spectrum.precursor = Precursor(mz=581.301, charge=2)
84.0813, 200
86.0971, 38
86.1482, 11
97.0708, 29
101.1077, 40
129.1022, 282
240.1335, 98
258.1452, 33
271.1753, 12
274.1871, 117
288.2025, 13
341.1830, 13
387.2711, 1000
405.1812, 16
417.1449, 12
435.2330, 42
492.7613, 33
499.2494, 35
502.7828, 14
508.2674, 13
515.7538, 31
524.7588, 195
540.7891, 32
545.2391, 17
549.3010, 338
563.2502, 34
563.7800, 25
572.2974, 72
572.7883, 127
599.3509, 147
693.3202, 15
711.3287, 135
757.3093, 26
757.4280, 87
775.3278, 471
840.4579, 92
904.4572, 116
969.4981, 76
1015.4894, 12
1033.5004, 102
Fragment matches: y2 = 288.2025, y3 = 387.2711, y5 = 599.3509, y7 = 757.4280, y8 = 904.4572, y9 = 1033.5004, b2 = 258.1452, b3 = 405.1812, b5 = 563.2502, b7 = 775.3278, b9++ = 515.7538, y2-NH3 = 271.1753, y8-CH4SO = 840.4579, y9-CH4SO = 969.4981, y9-H2O = 1015.4894, b2-H2O = 240.1335, b3-CH4SO = 341.1830, b5-CH4SO = 499.2494, b5-H2O = 545.2391, b7-CH4SO = 711.3287, a1 = 101.1077, prec-CH4SO++ = 549.3010, prec-H2O++ = 572.2974, prec-NH3++ = 572.7883, immonium K-NH3 = 84.0813, immonium L/I = 86.0971
Best match: KEM[Oxidation]GTPDVRI
ID confidence: confident, 99%
Mods: oxidation on M3
Calculated mass: 1160.5860 Da
Explained intensity: 80%
Bond coverage: 7 of 9
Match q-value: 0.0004
Observed mass: 1160.587 Da

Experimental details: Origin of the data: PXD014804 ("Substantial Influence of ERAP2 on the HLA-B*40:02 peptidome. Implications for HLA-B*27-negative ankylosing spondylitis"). Organism(s): Homo sapiens. Recorded for this sample: strain: HMy2.C1R transfected with HLA-B*40:02; material: B lymphoblastoid cells; extract: HLA class I-bound peptides (W6/32 immunoaffinity, acid elution). Enzyme field: none; sample not digested. MS instrument: Q Exactive | fragmentation: HCD.